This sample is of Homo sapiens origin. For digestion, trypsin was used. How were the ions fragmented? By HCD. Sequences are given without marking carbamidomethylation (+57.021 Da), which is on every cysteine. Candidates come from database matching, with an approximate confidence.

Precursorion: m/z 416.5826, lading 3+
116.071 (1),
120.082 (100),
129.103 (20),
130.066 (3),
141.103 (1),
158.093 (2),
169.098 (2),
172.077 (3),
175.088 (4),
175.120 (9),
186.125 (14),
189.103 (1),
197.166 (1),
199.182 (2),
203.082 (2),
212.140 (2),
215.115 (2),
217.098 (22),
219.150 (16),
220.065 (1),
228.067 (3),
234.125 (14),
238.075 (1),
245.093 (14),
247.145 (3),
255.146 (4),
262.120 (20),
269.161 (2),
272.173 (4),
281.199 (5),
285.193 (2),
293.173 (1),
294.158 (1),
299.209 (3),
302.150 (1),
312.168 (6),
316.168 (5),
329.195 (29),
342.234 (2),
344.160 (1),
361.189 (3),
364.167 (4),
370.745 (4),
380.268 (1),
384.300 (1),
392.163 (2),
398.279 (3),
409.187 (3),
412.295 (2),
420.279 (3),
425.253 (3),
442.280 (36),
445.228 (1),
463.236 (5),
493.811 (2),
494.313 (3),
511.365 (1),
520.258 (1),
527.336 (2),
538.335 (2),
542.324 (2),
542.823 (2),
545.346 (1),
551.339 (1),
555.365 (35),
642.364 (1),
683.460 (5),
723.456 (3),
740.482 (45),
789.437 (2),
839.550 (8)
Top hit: FNFVGKLLGPR (prob. 0.99)
Precursor error: +5.9 ppm
Explained intensity: 78%
Bond coverage: 9 of 10
Observed mass: 1246.726 Da
Residues the ladder does not order: F1-N2
Identified fragments: immonium F at 120.082, y(1)-NH3+ at 158.093, y(1)+ at 175.120, int GK at 186.125, int FV-CO at 219.150, a(2)+ at 234.125, b(2)-NH3+ at 245.093, int FV at 247.145, y(2)-NH3+ at 255.146, b(2)+ at 262.120, y(2)+ at 272.173, int VGK at 285.193, int GKL at 299.209, y(3)-NH3+ at 312.168, y(3)+ at 329.195, y(6)++ at 342.234, int NFV at 361.189, y(7)++ at 370.745, b(3)-NH3+ at 392.163, int VGKL at 398.279, b(3)+ at 409.187, int GKLL at 412.295, y(8)++ at 420.279, y(4)-NH3+ at 425.253, y(4)+ at 442.280, y(9)++ at 493.811, y(5)-NH3+ at 538.335, y(10)-NH3++ at 542.324, y(10)-NH3++ iso1 at 542.823, y(5)+ at 555.365, y(6)+ at 683.460, y(7)-NH3+ at 723.456, y(7)+ at 740.482, b(7)-NH3+ at 789.437, y(8)+ at 839.550